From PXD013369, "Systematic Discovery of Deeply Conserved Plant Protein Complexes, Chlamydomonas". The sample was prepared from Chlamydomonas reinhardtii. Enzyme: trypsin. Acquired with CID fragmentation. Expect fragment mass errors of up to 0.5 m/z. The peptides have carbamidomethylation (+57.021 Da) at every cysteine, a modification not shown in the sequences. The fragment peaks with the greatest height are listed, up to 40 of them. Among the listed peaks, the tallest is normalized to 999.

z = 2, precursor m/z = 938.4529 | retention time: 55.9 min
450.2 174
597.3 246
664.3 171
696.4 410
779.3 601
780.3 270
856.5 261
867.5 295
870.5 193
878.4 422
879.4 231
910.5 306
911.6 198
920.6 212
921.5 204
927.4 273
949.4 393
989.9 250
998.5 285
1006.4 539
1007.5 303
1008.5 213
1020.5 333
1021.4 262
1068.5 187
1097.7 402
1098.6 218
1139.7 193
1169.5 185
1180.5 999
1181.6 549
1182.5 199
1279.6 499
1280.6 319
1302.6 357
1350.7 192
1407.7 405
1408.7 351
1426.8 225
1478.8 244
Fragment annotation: y4 450.2; y6 664.3; y7 779.3; y8 878.4; y9 949.4; y10 1020.5; y11 1180.5; y12 1279.6; y13 1350.7; y14 1407.7; y15 1478.8; y18^2 867.5; b8 597.3; b9 696.4; b10 856.5; b11 927.4; b12 998.5; b13 1097.7; b16 1426.8; y7 iso1 780.3; y8 iso1 879.4; y10 iso1 1021.4; b13 iso1 1098.6; y11 iso1 1181.6; y12 iso1 1280.6; y14 iso1 1408.7
Match: AALAAAGAVCAAVDDVMSGR (99%)
Chemical formula: C76H130N24O27S2 | Explained intensity: 72% | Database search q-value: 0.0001 | Source protein: Histone deacetylase domain-containing protein (CHLRE_11g477800v5, A0A2K3D8H4) | Precursor neutral mass: 1874.891 Da | Order not shown by the fragments: L3-A5, D15-V16, M17-R20